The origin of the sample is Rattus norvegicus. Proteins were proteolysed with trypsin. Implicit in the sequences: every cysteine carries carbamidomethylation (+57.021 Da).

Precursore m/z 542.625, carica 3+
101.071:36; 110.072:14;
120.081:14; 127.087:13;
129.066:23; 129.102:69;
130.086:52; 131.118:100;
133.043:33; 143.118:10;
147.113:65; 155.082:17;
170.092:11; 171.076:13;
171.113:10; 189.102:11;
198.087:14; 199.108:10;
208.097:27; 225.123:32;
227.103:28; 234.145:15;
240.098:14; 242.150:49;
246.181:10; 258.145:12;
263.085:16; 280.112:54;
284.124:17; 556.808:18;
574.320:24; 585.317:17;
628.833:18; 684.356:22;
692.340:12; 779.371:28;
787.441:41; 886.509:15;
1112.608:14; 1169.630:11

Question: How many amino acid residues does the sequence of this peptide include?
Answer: 16 residues in total.

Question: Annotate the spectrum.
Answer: y1 = 147.11, y2 = 246.18, y6 = 574.32, y8 = 787.44, y9 = 886.51, y11 = 1112.61, y11(2+) = 556.81, y12 = 1169.63, y12(2+) = 585.32, y13(2+) = 628.83, b2 = 242.15, y1-H2O = 129.10, y1-NH3 = 130.09, y14-NH3(2+) = 684.36, b2-NH3 = 225.12, int. GPE = 284.12, immonium Q = 101.07

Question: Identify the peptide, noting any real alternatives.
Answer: LQQSGPEVGRPGSSVK
How sure: firm
Also possible: n/a

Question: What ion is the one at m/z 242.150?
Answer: The annotation at m/z 242.150 is b2, which stands for the first 2 residues (LQ), charge 1+.

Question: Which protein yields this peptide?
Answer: RCG64225 (rCG_64225, A6KDI5), residues 23 to 38 (not unique: other genes encoding it, 1).